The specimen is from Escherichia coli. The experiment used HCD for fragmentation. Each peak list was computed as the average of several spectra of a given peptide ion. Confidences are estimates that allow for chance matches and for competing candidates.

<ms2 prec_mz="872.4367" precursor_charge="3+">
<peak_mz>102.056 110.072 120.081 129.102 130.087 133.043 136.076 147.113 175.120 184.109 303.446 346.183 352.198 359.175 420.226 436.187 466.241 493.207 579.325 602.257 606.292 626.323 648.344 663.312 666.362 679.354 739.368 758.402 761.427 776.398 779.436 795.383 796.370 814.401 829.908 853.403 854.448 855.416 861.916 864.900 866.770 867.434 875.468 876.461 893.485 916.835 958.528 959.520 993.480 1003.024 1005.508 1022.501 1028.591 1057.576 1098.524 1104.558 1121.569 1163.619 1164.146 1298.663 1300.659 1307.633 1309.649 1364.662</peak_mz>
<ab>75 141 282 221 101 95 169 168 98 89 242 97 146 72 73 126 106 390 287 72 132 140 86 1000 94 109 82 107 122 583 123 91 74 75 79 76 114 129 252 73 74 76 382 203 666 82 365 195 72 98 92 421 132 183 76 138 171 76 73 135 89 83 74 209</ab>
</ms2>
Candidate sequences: {"TIHNISLNPNFGGEVM[Oxidation]VIGLGC[Carbamidomethyl]EK": "high"}
Modified residues: oxidation on M16 and carbamidomethylation on C22
Elemental formula: C113H183N31O36S2
Matched intensity: 71%
Bonds covered: 17 of 23
From protein: Galactarate dehydratase (L-threo-forming) (garD, P39829)
Stretches of unproven order: T1-H3, P9-F11, G13-E14, C22-E23
Peak assignments: imm E 102.06, imm H 110.07, imm F 120.08, y1-18 129.10, y1-17 130.09, imm C(cam) 133.04, y1 147.11, internal VM[Oxidation]V 346.18, b3 352.20, internal PNF 359.18, y3 436.19, b4 466.24, y4 493.21, b5 579.33, internal PNFGGE 602.26, y5 606.29, b11^2+ 626.32, b6-18 648.34, y6 663.31, b6 666.36, b7-18 761.43, y7 776.40, b7 779.44, y16-64^2+ 829.91, y16-17^2+ 853.40, y16^2+ 861.92, precursor-17^3+ 866.77, y8 875.47, b8-17 876.46, b8 893.49, b19^2+ 1005.51, y9 1022.50, y10-64 1057.58, y10 1121.57, y13-64 1300.66, y12 1307.63, y13 1364.66